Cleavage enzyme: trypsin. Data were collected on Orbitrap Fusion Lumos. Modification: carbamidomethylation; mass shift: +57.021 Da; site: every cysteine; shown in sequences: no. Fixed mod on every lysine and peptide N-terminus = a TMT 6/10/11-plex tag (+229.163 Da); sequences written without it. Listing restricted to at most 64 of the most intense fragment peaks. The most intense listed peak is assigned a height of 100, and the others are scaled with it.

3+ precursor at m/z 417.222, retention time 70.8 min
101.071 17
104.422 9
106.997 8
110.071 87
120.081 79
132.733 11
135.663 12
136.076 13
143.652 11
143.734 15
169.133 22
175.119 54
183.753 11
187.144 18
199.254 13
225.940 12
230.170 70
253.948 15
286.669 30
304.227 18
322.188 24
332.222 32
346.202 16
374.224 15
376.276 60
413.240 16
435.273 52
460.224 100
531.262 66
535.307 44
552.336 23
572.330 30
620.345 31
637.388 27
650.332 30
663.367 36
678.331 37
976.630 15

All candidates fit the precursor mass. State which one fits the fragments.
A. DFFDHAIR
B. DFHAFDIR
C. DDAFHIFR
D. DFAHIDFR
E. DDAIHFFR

C - DDAFHIFR. Number of matched b and y ions: 1 for A, 1 for B, 8 for C, 2 for D and 4 for E.

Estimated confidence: 0.99
Peak annotations:
- 110.071: imm. H
- 120.081: imm. F
- 175.119: y1+
- 230.170: tag ion
- 286.669: y4++
- 322.188: y2+
- 435.273: y3+
- 460.224: b2+
- 531.262: b3+
- 572.330: y4+
- 650.332: a4+
- 678.331: b4+